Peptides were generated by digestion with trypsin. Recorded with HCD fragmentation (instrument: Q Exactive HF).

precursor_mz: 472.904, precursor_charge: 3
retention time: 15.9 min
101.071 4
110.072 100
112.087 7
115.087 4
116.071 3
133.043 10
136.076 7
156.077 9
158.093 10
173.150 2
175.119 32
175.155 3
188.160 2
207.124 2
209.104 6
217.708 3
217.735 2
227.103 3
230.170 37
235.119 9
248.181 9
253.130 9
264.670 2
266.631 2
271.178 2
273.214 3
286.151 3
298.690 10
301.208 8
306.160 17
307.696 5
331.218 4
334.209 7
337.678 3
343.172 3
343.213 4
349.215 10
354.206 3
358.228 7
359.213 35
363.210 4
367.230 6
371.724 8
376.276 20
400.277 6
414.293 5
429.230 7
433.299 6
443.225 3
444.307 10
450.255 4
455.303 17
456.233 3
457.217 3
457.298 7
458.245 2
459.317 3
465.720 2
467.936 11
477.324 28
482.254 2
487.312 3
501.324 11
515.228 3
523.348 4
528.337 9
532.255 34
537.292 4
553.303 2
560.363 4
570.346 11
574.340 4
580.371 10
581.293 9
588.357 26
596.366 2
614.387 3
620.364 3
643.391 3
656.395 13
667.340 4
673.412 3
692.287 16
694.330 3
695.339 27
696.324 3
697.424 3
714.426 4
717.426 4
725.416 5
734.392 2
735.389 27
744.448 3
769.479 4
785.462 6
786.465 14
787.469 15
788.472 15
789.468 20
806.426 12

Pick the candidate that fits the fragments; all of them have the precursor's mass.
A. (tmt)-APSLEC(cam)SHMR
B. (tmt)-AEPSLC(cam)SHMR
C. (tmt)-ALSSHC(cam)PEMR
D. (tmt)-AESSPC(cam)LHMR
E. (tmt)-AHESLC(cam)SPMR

Best fit: C
b and y ions matched to peaks: 4 for A, 4 for B, 12 for C, 4 for D and 3 for E.

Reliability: 99%
Fragment assignments: Imm-H at 110.072, Imm-R-NH3 at 112.087, Imm-C(cam) at 133.043, y1-NH3 at 158.093, y1 at 175.119, cleaved tag at 230.170, y4²⁺ at 266.631, a1 at 273.214, b1 at 301.208, y2 at 306.160, b5-H2O²⁺ at 354.206, b5²⁺ at 363.210, b2 at 414.293, b6²⁺ at 443.225, b3 at 501.324, y4-NH3 at 515.228, y4 at 532.255, a4 at 560.363, b4-H2O at 570.346, b4 at 588.357, y5 at 692.287, a5 at 697.424, b5 at 725.416